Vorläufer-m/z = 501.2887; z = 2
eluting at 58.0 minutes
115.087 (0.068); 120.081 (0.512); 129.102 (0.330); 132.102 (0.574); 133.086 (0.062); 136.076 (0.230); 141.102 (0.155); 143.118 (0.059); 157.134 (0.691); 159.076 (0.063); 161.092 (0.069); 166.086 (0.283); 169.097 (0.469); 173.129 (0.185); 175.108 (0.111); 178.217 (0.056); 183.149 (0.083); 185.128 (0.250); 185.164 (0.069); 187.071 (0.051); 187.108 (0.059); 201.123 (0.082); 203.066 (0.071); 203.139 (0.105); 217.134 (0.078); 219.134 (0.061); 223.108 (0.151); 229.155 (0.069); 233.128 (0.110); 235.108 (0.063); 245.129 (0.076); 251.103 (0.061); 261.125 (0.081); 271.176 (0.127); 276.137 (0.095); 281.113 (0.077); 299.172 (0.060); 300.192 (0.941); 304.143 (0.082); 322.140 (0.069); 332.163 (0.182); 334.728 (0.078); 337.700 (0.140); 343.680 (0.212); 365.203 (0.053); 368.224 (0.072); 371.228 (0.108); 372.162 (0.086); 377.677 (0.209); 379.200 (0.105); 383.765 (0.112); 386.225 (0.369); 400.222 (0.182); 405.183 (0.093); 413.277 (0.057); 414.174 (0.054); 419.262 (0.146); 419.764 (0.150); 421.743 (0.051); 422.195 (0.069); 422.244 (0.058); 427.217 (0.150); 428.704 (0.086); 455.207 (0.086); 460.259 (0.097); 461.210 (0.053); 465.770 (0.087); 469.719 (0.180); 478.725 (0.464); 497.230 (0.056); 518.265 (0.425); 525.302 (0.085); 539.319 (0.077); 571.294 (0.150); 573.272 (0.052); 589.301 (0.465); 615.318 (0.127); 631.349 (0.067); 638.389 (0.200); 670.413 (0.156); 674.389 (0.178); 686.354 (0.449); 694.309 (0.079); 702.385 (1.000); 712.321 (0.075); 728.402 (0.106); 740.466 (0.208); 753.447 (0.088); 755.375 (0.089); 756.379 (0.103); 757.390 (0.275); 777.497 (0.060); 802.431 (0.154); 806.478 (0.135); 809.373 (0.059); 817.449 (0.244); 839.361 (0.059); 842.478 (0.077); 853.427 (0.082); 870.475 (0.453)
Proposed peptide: ALM[Oxidation]KEIPAL, probability 99%
PTMs: oxidation on M3
Calculated mass: 1000.5627 Da
Share of listed intensity explained: 43%
Bond coverage: 8 of 8
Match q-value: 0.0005
Source protein: Chloride channel CLIC-like protein 1 (CLCC1, Q96S66)
Residues: 325-333
Protein's organism: Homo sapiens
Precursor neutral mass: 1000.563 Da
Marked peaks: {"y1": 132.102, "y2": 203.139, "y3": 300.192, "y4": 413.277, "y6": 670.413, "y7": 817.449, "y8(2+)": 465.770, "b2": 185.128, "b3": 332.163, "b4": 460.259, "b5": 589.301, "b6": 702.385, "b7(2+)": 400.222, "b8": 870.475, "y7-CH4SO": 753.447, "b5-CH4SO": 525.302, "b5-H2O": 571.294, "b6-CH4SO": 638.389, "b8-CH4SO": 806.478, "a2": 157.134, "a6": 674.389, "a8": 842.478, "internal-KEI": 371.228, "internal-M[Oxidation]KE": 405.183, "internal-LM[Oxidation]KE": 518.265}

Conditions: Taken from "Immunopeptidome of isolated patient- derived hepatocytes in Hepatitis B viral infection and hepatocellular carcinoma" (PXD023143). Organism(s): Homo sapiens. Recorded for this sample: extract: HLA-I bound peptides (immunoprecipitation). The spectra come from peptides that were not subjected to protease digestion. Data were collected with HCD fragmentation on Orbitrap Fusion Lumos.